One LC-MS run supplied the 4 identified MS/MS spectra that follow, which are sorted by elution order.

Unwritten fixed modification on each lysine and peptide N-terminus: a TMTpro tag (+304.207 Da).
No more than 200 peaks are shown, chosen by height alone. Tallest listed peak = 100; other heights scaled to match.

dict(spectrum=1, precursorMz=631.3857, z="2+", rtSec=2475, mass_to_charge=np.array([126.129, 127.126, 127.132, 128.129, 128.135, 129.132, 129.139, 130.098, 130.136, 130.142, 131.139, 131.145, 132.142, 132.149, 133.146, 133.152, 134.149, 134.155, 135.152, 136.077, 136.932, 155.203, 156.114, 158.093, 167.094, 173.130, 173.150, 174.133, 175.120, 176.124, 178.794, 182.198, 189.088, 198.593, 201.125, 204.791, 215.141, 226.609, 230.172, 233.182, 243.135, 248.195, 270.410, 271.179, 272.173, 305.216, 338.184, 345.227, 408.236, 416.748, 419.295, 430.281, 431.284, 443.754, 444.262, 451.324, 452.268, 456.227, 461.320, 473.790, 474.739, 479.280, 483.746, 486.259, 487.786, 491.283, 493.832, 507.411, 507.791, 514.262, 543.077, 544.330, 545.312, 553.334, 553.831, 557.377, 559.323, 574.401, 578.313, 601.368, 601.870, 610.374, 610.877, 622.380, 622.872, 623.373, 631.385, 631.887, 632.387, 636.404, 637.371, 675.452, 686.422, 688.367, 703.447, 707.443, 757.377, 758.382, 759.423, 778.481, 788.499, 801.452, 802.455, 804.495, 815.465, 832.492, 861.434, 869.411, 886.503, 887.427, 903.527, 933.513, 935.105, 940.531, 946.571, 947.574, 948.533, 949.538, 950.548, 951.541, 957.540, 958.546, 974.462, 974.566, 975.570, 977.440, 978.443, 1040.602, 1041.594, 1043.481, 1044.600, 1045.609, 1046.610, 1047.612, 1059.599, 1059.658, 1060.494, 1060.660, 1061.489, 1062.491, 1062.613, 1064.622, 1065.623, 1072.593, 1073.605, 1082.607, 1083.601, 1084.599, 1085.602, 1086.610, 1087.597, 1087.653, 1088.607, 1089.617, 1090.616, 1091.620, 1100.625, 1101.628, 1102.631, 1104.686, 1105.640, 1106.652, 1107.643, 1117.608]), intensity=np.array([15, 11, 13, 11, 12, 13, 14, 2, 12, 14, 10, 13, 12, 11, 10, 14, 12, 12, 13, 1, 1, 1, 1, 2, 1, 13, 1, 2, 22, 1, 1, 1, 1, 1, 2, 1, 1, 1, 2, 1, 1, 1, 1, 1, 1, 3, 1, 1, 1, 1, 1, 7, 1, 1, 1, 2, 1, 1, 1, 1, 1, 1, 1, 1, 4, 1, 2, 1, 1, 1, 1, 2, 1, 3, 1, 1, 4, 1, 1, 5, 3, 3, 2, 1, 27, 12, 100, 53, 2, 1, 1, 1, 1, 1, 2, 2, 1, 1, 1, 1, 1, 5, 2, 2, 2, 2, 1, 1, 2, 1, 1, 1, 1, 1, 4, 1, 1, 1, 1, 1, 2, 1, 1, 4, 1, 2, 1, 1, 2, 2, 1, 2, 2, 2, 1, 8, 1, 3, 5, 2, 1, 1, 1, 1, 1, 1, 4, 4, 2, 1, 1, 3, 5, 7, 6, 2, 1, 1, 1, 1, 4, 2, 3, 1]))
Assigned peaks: [(175.120, "y1"), (430.281, "y4"), (559.323, "y5"), (688.367, "y6"), (801.452, "y7"), (461.320, "b1"), (574.401, "b2"), (703.447, "b3"), (832.492, "b4"), (416.748, "b4++"), (903.527, "b5"), (452.268, "b5++"), (974.566, "b6"), (487.786, "b6++"), (1087.653, "b7"), (544.330, "b7++"), (158.093, "y1-NH3"), (271.179, "y2-NH3"), (557.377, "b2-NH3"), (686.422, "b3-NH3"), (815.465, "b4-NH3"), (408.236, "b4-NH3++"), (886.503, "b5-NH3"), (443.754, "b5-NH3++"), (957.540, "b6-NH3"), (675.452, "a3"), (804.495, "a4"), (946.571, "a6"), (1059.658, "a7"), (622.380, "precursor-H2O++"), (622.872, "precursor-NH3++"), (631.385, "precursor++"), (215.141, "int. LE-CO"), (243.135, "int. LE"), (305.216, "whole tag"), (126.129, "reporter"), (127.126, "reporter"), (127.132, "reporter"), (128.129, "reporter"), (128.135, "reporter"), (129.132, "reporter"), (129.139, "reporter"), (130.136, "reporter"), (130.142, "reporter"), (131.139, "reporter"), (131.145, "reporter"), (132.142, "reporter"), (132.149, "reporter"), (133.146, "reporter"), (133.152, "reporter"), (134.149, "reporter"), (134.155, "reporter"), (135.152, "reporter"), (176.124, "y1 isotope"), (431.284, "y4 isotope"), (623.373, "precursor-NH3++ isotope"), (631.887, "precursor++ isotope"), (632.387, "precursor++ 2nd isotope"), (802.455, "y7 isotope"), (947.574, "a6 isotope"), (958.546, "b6-NH3 isotope"), (975.570, "b6 isotope"), (1060.660, "a7 isotope")]
Peptide: RLEEAALR
Confidence: 0.99

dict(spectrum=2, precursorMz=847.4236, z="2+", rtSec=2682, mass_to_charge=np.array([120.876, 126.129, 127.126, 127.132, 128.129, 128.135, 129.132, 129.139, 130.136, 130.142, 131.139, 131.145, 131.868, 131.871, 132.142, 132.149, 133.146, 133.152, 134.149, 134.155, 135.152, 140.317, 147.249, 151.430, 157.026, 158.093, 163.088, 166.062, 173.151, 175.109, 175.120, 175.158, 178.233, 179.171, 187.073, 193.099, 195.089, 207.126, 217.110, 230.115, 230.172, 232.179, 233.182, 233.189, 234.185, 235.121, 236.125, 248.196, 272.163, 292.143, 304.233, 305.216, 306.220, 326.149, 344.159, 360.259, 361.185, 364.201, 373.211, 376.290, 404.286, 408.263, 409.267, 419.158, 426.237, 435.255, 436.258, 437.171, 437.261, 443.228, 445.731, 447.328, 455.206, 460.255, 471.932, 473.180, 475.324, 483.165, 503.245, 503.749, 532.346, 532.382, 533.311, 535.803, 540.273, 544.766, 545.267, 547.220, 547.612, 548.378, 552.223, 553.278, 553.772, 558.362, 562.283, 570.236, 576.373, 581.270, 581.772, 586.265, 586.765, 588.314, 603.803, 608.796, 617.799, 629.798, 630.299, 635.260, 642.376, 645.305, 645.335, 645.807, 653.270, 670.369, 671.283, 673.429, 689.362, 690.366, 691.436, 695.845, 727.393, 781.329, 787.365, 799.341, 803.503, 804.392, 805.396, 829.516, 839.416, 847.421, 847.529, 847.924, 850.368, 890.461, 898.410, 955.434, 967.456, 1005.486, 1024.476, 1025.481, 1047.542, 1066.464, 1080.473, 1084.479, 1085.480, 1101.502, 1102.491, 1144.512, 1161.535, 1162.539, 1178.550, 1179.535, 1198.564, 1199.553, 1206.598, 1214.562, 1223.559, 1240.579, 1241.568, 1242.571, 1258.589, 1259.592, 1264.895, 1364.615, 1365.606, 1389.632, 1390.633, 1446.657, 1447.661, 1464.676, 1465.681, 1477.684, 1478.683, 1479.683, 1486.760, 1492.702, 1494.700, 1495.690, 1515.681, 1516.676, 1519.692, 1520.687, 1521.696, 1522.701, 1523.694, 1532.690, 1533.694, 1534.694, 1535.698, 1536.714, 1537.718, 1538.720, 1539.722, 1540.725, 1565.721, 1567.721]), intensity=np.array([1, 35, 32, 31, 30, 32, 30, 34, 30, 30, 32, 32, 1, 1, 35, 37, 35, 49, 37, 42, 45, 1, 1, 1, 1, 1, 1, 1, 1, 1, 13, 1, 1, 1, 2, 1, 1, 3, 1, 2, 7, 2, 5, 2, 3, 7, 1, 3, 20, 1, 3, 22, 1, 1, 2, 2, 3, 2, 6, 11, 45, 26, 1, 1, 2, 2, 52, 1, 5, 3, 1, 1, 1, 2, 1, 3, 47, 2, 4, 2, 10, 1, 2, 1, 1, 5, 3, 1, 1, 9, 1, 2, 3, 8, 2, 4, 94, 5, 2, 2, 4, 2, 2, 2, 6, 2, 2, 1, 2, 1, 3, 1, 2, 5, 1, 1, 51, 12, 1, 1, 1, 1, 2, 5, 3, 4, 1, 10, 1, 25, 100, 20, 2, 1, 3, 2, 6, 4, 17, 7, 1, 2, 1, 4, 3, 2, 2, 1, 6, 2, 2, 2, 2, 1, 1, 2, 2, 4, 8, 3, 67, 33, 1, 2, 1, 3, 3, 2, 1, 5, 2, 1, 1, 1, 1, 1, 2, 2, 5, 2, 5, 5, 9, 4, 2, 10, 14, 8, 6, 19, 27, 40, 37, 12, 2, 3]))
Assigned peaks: [(175.120, "y1"), (361.185, "y3"), (460.255, "y4"), (588.314, "y5"), (689.362, "y6"), (804.392, "y7"), (967.456, "y8"), (1024.476, "y9"), (1161.535, "y10"), (581.270, "y10++"), (1258.589, "y11"), (629.798, "y11++"), (436.258, "b1"), (533.311, "b2"), (670.369, "b3"), (727.393, "b4"), (890.461, "b5"), (1005.486, "b6"), (503.245, "b6++"), (553.772, "b7++"), (617.799, "b8++"), (695.845, "b10++"), (158.093, "y1-NH3"), (344.159, "y3-NH3"), (443.228, "y4-NH3"), (787.365, "y7-NH3"), (1144.512, "y10-NH3"), (1240.579, "y11-H2O"), (1241.568, "y11-NH3"), (544.766, "b7-H2O++"), (608.796, "b8-H2O++"), (408.263, "a1"), (642.376, "a3"), (847.421, "precursor++"), (292.143, "int. PHG"), (437.171, "int. GYDT"), (455.206, "int. PHGY"), (473.180, "int. HGYD"), (570.236, "int. PHGYD"), (671.283, "int. PHGYDT"), (305.216, "whole tag"), (126.129, "reporter"), (127.126, "reporter"), (127.132, "reporter"), (128.129, "reporter"), (128.135, "reporter"), (129.132, "reporter"), (129.139, "reporter"), (130.136, "reporter"), (130.142, "reporter"), (131.139, "reporter"), (131.145, "reporter"), (132.142, "reporter"), (132.149, "reporter"), (133.146, "reporter"), (133.152, "reporter"), (134.149, "reporter"), (134.155, "reporter"), (135.152, "reporter"), (306.220, "whole tag isotope"), (409.267, "a1 isotope"), (437.261, "b1 isotope"), (503.749, "b6++ isotope"), (545.267, "b7-H2O++ isotope"), (581.772, "y10++ isotope"), (630.299, "y11++ isotope"), (690.366, "y6 isotope"), (805.396, "y7 isotope"), (847.924, "precursor++ isotope"), (1025.481, "y9 isotope"), (1162.539, "y10 isotope"), (1242.571, "y11-NH3 isotope"), (1259.592, "y11 isotope")]
Peptide: MPHGYDTQVGER
Confidence: 0.99

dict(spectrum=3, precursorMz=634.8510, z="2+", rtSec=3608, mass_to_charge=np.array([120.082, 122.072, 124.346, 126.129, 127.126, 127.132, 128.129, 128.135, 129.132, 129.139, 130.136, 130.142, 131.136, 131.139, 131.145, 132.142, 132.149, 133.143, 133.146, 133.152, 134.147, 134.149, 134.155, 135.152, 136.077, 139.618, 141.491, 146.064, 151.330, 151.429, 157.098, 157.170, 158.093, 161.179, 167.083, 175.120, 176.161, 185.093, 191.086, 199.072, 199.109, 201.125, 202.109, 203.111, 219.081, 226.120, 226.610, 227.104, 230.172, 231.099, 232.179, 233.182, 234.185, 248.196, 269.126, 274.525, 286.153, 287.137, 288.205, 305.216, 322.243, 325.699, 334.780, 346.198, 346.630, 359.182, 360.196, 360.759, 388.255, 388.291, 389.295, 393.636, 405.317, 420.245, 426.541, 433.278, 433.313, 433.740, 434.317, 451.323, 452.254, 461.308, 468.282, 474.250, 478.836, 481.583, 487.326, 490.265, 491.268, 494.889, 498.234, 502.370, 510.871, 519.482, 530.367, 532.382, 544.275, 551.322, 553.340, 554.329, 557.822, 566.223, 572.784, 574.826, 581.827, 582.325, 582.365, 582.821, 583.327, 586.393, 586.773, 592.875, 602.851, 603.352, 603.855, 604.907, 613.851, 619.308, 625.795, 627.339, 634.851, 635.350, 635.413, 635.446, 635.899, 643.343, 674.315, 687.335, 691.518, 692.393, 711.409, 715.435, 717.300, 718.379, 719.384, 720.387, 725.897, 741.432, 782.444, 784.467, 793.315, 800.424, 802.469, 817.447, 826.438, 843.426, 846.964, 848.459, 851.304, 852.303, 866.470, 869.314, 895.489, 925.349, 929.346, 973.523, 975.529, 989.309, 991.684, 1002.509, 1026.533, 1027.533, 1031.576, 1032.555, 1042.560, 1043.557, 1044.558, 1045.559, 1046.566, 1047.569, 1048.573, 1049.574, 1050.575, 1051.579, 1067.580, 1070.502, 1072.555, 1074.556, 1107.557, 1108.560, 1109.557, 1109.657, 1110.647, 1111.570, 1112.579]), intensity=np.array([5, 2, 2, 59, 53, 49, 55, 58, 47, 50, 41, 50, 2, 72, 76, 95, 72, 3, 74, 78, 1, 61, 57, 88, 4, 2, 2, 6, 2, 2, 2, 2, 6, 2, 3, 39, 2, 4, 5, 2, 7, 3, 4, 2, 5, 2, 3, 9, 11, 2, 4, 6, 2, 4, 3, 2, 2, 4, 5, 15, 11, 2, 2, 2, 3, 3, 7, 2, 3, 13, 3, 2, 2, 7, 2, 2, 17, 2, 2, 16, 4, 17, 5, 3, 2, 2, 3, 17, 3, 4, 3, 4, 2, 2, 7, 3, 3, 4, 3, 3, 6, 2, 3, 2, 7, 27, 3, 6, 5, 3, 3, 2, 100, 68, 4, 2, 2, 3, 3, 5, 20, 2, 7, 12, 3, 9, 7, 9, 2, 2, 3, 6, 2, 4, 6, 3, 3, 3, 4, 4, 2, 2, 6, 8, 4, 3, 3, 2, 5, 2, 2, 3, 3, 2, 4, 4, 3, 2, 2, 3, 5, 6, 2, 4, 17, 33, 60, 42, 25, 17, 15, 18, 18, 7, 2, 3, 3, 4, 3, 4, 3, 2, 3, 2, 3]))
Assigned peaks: [(175.120, "y1"), (490.265, "y4"), (619.308, "y5"), (718.379, "y6"), (817.447, "y7"), (452.254, "b1"), (551.322, "b2"), (866.470, "b5"), (158.093, "y1-NH3"), (286.153, "y2-H2O"), (287.137, "y2-NH3"), (800.424, "y7-NH3"), (487.326, "b2-CH4SO"), (586.393, "b3-CH4SO"), (715.435, "b4-CH4SO"), (802.469, "b5-CH4SO"), (848.459, "b5-H2O"), (602.851, "precursor-CH4SO++"), (634.851, "precursor++"), (305.216, "whole tag"), (126.129, "reporter"), (127.126, "reporter"), (127.132, "reporter"), (128.129, "reporter"), (128.135, "reporter"), (129.132, "reporter"), (129.139, "reporter"), (130.136, "reporter"), (130.142, "reporter"), (131.136, "reporter"), (131.139, "reporter"), (131.145, "reporter"), (132.142, "reporter"), (132.149, "reporter"), (133.143, "reporter"), (133.146, "reporter"), (133.152, "reporter"), (134.147, "reporter"), (134.149, "reporter"), (134.155, "reporter"), (135.152, "reporter"), (491.268, "y4 isotope"), (603.352, "precursor-CH4SO++ isotope"), (603.855, "precursor-CH4SO++ 2nd isotope"), (635.350, "precursor++ isotope")]
Peptide: M(+15.99)VVESVER
Confidence: 0.90

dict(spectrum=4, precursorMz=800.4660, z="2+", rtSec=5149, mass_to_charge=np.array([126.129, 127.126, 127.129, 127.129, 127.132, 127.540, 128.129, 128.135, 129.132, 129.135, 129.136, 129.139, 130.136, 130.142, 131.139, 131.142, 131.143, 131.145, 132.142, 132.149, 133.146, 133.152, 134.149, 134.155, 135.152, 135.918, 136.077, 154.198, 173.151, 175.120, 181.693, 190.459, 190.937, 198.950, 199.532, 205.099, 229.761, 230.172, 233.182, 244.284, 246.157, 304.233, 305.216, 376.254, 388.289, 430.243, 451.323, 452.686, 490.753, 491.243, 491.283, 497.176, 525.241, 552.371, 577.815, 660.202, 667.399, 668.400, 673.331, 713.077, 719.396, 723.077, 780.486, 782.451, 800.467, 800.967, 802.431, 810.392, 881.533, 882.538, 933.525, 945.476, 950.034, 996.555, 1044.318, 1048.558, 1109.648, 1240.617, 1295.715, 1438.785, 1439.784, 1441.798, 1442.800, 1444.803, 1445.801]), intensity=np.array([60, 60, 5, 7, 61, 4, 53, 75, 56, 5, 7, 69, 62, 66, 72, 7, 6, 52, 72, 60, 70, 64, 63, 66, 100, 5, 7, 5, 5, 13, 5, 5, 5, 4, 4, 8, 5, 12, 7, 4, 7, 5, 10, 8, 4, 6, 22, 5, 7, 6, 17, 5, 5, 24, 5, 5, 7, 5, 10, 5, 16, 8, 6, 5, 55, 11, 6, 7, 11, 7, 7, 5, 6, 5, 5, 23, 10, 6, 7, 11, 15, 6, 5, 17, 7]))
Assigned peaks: [(451.323, "y1"), (552.371, "y2"), (667.399, "y3"), (780.486, "y4"), (881.533, "y5"), (996.555, "y6"), (1109.648, "y7"), (376.254, "b1"), (491.283, "b2"), (719.396, "b4"), (933.525, "b6"), (1048.558, "b7"), (802.431, "b5-H2O"), (800.467, "precursor++"), (305.216, "whole tag"), (126.129, "reporter"), (127.126, "reporter"), (127.129, "reporter"), (127.129, "reporter"), (127.132, "reporter"), (128.129, "reporter"), (128.135, "reporter"), (129.132, "reporter"), (129.135, "reporter"), (129.136, "reporter"), (129.139, "reporter"), (130.136, "reporter"), (130.142, "reporter"), (131.139, "reporter"), (131.142, "reporter"), (131.143, "reporter"), (131.145, "reporter"), (132.142, "reporter"), (132.149, "reporter"), (133.146, "reporter"), (133.152, "reporter"), (134.149, "reporter"), (134.155, "reporter"), (135.152, "reporter"), (668.400, "y3 isotope"), (800.967, "precursor++ isotope"), (882.538, "y5 isotope")]
Peptide: ADLDTLDTK
Confidence: 0.99

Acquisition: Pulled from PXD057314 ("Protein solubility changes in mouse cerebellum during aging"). The sample was obtained from Mus musculus. Sample details: run type: fraction series; material: cerebellum; fraction: 54. Protease used: trypsin. Instrument: Orbitrap Exploris 480 (fragmentation by HCD).